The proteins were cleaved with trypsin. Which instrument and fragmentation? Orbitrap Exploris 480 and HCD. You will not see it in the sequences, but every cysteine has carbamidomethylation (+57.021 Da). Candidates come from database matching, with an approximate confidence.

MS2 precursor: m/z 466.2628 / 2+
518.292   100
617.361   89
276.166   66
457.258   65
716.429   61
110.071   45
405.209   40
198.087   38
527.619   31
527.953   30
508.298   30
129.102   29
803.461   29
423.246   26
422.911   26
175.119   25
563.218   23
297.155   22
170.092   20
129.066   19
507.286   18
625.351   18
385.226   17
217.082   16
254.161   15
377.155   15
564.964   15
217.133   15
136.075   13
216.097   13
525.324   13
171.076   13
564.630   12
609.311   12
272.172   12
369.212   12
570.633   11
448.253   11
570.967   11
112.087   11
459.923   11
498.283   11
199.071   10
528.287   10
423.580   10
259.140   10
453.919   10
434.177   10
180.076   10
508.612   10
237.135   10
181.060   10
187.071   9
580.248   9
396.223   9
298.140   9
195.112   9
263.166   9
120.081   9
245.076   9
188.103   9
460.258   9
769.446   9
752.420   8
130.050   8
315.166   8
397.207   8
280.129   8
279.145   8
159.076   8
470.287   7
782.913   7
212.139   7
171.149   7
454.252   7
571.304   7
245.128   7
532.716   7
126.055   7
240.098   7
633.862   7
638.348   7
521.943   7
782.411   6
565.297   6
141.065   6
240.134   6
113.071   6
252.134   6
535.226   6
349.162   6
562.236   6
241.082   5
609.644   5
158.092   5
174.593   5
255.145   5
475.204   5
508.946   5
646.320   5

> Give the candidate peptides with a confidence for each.
QSVVLETR [almost certain]

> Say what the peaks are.
112.087 [Imm-R-NH3], 158.092 [y(1)-NH3], 175.119 [y(1)], 188.103 [a(2)], 198.087 [b(2)-H2O], 199.071 [b(2)-NH3], 216.097 [b(2)], 259.140 [y(2)-NH3], 276.166 [y(2)], 297.155 [b(3)-H2O], 298.140 [b(3)-NH3], 315.166 [b(3)], 396.223 [b(4)-H2O], 397.207 [b(4)-NH3], 405.209 [y(3)], 457.258 [prec-H2O^2], 518.292 [y(4)], 617.361 [y(5)], 638.348 [b(6)-H2O], 716.429 [y(6)], 803.461 [y(7)]